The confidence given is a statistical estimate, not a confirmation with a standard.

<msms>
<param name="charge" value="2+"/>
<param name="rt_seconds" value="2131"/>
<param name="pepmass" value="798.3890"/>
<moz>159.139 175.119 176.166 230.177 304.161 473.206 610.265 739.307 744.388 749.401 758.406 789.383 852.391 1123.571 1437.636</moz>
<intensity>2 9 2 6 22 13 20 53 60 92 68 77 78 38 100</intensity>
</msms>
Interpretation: (+229.16)-Y(+79.97)HELPTLEER - almost certain, 99%
Elemental formula: C65[13C]4H108N16[15N]O24P | Theoretical neutral mass: 1594.7595 Da | Precursor mass error: +2.5 ppm | Share of listed intensity explained: 72% | Cleavages seen: 6 of 9 | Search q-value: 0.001 | Protein match: Nectin-2 (NECTIN2, Q92692) | Location: 454-463 | Organism: Homo sapiens
Peaks accounted for: 749.401 precursor-H3PO4++; 852.391 b4+; 789.383 precursor-H2O++; 744.388 y6+; 739.307 b3+; 1123.571 y9+; 304.161 y2+; 610.265 b2+; 473.206 b1+; 175.119 y1+

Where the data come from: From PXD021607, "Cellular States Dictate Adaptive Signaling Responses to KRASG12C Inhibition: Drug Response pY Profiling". The sample was taken from Homo sapiens. Experimental condition: material: KRAS G12C lung cancer cell lines; genotype: KRAS G12C; extract: phosphotyrosine peptide enrichment (anti-pY-1000 and IMAC). The peptides come from proteins digested with trypsin. Tandem mass spectra were obtained on Q Exactive.